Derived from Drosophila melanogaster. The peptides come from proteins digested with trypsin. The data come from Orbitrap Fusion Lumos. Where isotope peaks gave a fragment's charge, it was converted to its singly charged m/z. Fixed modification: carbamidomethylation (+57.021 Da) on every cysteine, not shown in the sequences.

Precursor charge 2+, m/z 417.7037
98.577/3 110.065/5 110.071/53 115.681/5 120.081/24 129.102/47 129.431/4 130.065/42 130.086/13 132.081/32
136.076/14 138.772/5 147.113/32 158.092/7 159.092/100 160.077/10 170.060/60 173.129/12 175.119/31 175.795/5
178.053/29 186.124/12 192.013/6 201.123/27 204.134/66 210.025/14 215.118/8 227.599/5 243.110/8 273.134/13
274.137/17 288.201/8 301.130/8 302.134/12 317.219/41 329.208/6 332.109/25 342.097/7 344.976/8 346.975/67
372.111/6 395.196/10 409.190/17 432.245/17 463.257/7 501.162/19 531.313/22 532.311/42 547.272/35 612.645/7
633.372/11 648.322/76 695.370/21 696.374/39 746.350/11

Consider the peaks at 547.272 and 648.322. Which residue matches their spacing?
A residue mass of 101.048, that of threonine (T), matches the observed gap of 101.050.

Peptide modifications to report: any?
No modification to report.

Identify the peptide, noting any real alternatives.
WTDDLGK
ID confidence: 0.99

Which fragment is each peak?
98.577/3 [unassigned] 110.065/5 [unassigned] 110.071/53 [unassigned] 115.681/5 [unassigned] 120.081/24 [unassigned] 129.102/47 [y1-H2O] 129.431/4 [unassigned] 130.065/42 [unassigned] 130.086/13 [y1-NH3] 132.081/32 [unassigned]
136.076/14 [unassigned] 138.772/5 [unassigned] 147.113/32 [y1] 158.092/7 [unassigned] 159.092/100 [immonium W] 160.077/10 [unassigned] 170.060/60 [unassigned] 173.129/12 [unassigned] 175.119/31 [unassigned] 175.795/5 [unassigned]
178.053/29 [unassigned] 186.124/12 [y2-H2O] 192.013/6 [unassigned] 201.123/27 [unassigned] 204.134/66 [y2] 210.025/14 [unassigned] 215.118/8 [unassigned] 227.599/5 [unassigned] 243.110/8 [unassigned] 273.134/13 [unassigned]
274.137/17 [y5++] 288.201/8 [unassigned] 301.130/8 [unassigned] 302.134/12 [unassigned] 317.219/41 [y3] 329.208/6 [unassigned] 332.109/25 [int TDD] 342.097/7 [unassigned] 344.976/8 [unassigned] 346.975/67 [unassigned]
372.111/6 [unassigned] 395.196/10 [unassigned] 409.190/17 [parent-NH3++] 432.245/17 [y4] 463.257/7 [unassigned] 501.162/19 [unassigned] 531.313/22 [unassigned] 532.311/42 [unassigned] 547.272/35 [y5] 612.645/7 [unassigned]
633.372/11 [unassigned] 648.322/76 [y6] 695.370/21 [unassigned] 696.374/39 [unassigned] 746.350/11 [unassigned]

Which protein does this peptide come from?
Large ribosomal subunit protein uL3 (RpL3, O16797), residues 137 to 143; number of other genes with the same peptide: 2.